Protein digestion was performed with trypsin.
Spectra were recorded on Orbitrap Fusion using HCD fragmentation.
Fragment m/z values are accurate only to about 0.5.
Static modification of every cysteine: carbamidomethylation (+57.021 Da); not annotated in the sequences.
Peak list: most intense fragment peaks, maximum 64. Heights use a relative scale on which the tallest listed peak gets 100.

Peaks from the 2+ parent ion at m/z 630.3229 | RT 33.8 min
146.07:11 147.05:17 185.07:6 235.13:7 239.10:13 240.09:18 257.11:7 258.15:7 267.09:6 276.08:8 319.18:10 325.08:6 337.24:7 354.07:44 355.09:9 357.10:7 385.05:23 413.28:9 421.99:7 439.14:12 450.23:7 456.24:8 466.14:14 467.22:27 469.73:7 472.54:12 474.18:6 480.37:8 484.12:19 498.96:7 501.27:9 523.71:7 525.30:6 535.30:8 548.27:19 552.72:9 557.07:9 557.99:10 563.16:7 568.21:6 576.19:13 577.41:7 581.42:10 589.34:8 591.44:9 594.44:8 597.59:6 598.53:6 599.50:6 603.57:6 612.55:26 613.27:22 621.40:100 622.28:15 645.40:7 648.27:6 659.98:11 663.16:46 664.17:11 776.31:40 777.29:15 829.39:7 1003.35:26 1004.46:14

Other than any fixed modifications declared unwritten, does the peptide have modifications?
None to report.

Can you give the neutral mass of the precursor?
Result 1258.631 Da; calc: (m/z − 1.00728) × 2.

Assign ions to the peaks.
{"y1": 147.05, "b2-H2O": 239.10, "b2-NH3": 240.09, "b2": 257.11, "y2": 276.08, "b3-NH3": 354.07, "b3-NH3 isotope": 355.09, "a4": 456.24, "b4-H2O": 466.14, "b4-NH3": 467.22, "b4": 484.12, "y4": 576.19, "precursor-H2O 2+": 621.40, "y5": 663.16, "y5 isotope": 664.17, "y6": 776.31, "y6 isotope": 777.29, "b7-H2O": 829.39, "y8": 1003.35, "y8 isotope": 1004.46}

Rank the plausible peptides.
* QQNLLSYHEK - 0.99

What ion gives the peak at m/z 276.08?
Peak m/z 276.08 -> y2: the last 2 residues (EK), charge 1+.

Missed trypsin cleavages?
Missed sites: 0.

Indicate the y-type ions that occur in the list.
y1, y2, y4, y5, y6 and y8.

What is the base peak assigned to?
The ion observed at m/z 621.40 is precursor-H2O 2+. It represents the whole peptide after loss of water.